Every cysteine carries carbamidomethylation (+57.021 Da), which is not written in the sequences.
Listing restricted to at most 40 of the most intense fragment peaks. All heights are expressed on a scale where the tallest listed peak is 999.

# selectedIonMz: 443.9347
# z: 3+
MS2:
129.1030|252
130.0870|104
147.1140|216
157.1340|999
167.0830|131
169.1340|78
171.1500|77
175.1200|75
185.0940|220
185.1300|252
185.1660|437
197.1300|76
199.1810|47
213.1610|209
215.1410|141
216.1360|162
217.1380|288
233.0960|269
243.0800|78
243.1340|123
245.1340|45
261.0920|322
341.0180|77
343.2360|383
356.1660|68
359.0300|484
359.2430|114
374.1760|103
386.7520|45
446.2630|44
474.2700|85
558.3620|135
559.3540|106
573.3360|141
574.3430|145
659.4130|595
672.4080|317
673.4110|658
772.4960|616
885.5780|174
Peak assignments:
157.1340: a2
772.4960: y7
659.4130: y6
343.2360: y3
261.0920: int. EM
217.1380: int. MI-CO
233.0960: int. EM-CO
129.1030: y1-H2O
185.1300: b2
147.1140: y1
885.5780: y8
216.1360: int. SK
573.3360: y10^2+
215.1410: int. LT
558.3620: y5
243.1340: int. LE
130.0870: y1-NH3
374.1760: int. LEM
243.0800: int. EM-H2O
169.1340: int. PV-CO
197.1300: int. PV
356.1660: int. LEM-H2O
386.7520: y7^2+
245.1340: int. MI
Best match: ALEMILTSKPVK, confident
Formula: C60H108N14O17S
Mass error: +6.4 ppm
Explained intensity: 64%
Precursor neutral mass: 1328.782 Da
Order not fixed by the main ion series: A1-L2, E3-M4, S8-K9, P10-V11

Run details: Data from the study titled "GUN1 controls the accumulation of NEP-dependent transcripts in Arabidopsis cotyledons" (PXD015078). The sample analysed here came from Arabidopsis thaliana. Conditions of this sample: strain: Col-0; genotype: wild type; material: seedlings (cotyledons); treatment: lincomycin; time: 6 days after sowing; extract: soluble protein fraction. The protease here was trypsin. Mass spectrometer: Q Exactive.